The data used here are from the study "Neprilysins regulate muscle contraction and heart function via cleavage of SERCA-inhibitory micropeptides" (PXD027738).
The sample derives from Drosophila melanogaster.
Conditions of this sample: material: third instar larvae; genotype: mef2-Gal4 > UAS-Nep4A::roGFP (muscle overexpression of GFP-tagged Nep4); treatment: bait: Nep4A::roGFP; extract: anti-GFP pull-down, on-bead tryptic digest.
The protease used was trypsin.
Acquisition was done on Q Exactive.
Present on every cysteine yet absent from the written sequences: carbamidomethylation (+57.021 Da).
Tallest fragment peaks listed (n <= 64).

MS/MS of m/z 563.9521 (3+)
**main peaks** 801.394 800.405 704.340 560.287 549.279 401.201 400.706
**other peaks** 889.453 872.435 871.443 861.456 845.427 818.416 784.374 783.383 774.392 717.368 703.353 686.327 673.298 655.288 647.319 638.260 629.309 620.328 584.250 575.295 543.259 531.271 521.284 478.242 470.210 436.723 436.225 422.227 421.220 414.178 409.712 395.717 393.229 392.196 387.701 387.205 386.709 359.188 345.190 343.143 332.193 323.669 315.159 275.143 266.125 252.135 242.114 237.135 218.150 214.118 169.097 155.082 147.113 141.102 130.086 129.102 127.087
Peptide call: PSVHGAPATAPGSPMNAK
Chance of being right: 0.99
Other contenders: none
Modifications: none | Molecular formula: C72H116N22O23S | Theoretical neutral mass: 1688.8304 Da | Mass error: +2.4 ppm | Explained intensity: 90% | Protein match: Neprilysin-4 (Nep4, Q8T062) | Position in protein: 12-29 | Residues the ladder does not order: P1-H4, P14-M15
Fragment ions: 801.39 = y8, 401.20 = y8++, 549.28 = b6, 400.71 = b9-H2O++, 704.34 = y7, 560.29 = y5, 800.41 = b9-H2O, 889.45 = b10, 717.37 = b8, 647.32 = y6, 818.42 = b9, 155.08 = PG internal, 871.44 = b10-H2O, 242.11 = PGS internal, 531.27 = b6-H2O, 409.71 = b9++, 129.10 = y1-H2O, 872.44 = y9, 392.20 = y8-H2O++, 332.19 = y3, 421.22 = b4, 359.19 = b8++, 315.16 = y6-H2O++, 521.28 = a6, 783.38 = y8-H2O, 147.11 = y1, 323.67 = b7++, 784.37 = y8-NH3, 861.46 = a10, 478.24 = b5, 436.72 = y9++, 436.23 = b10-H2O++, 584.25 = PGSPMN internal, 266.13 = HGA internal, 237.14 = VH internal, 343.14 = PMN internal, 127.09 = PG-CO internal, 169.10 = AP internal, 414.18 = PMNA internal, 130.09 = y1-NH3, 629.31 = y6-H2O, 141.10 = AP-CO internal, 686.33 = y7-H2O, 218.15 = y2, 275.14 = b6++, 470.21 = PGSPM internal, 543.26 = y5-NH3, 845.43 = precursor++